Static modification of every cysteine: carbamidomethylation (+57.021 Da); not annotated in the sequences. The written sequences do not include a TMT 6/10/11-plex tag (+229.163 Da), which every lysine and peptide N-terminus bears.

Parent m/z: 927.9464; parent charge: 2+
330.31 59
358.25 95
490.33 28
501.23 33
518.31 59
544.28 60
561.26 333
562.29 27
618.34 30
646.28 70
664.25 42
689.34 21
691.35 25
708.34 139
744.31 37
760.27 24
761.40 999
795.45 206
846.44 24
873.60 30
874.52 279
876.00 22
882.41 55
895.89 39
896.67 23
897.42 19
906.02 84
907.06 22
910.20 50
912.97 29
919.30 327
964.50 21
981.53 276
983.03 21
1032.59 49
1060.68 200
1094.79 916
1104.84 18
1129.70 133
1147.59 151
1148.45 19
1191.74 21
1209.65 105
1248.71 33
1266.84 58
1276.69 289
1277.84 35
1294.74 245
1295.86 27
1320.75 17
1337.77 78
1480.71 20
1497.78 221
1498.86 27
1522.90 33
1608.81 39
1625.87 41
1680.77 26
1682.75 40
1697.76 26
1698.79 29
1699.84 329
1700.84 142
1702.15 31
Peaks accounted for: a_1 (330.31), b_1 (358.25), a_2 (490.33), b_2-17 (501.23), b_2 (518.31), y_5-17 (544.28), y_5 (561.26), y_5+i (562.29), a_3 (618.34), b_3 (646.28), y_6-17 (691.35), y_6 (708.34), b_4-17 (744.31), b_4 (761.40), y_7 (795.45), a_5 (846.44), b_5 (874.52), prec-18^2 (919.30), y_8-17 (964.50), y_8 (981.53), a_6 (1032.59), b_6 (1060.68), y_9 (1094.79), b_7-18 (1129.70), b_7 (1147.59), b_7+i (1148.45), y_10-18 (1191.74), y_10 (1209.65), b_8-18 (1276.69), b_8-18+i (1277.84), b_8 (1294.74), b_8+i (1295.86), y_11-17 (1320.75), y_11 (1337.77), y_12-17 (1480.71), y_12 (1497.78), y_12+i (1498.86), b_10 (1522.90), b_12 (1680.77)
ID: QCQDIWSFPMTGR
P(correct): 0.99
Other contenders: n/a
Chemical formula: C78[13C]4H124N21[15N]O23S2 | Monoisotopic mass: 1853.8756 Da | Backbone bonds with an ion: 10 of 12 | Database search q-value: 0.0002 | Protein match: Beta-alanine synthase (PAPYR_7641, A0ABQ8UCJ0) | Position in protein: 352-364 | Taxon: Paratrimastix pyriformis | Order not shown by the fragments: P9-M10, T11-G12

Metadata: Source organism: Paratrimastix pyriformis. Recorded for this sample: material: cells; tmt channels: differential centrifugation subcellular fractions (LOPIT). Proteins were cut into peptides with trypsin. Measured on Orbitrap Fusion (CID). Fragment masses are of low resolution, good to about 0.5 m/z.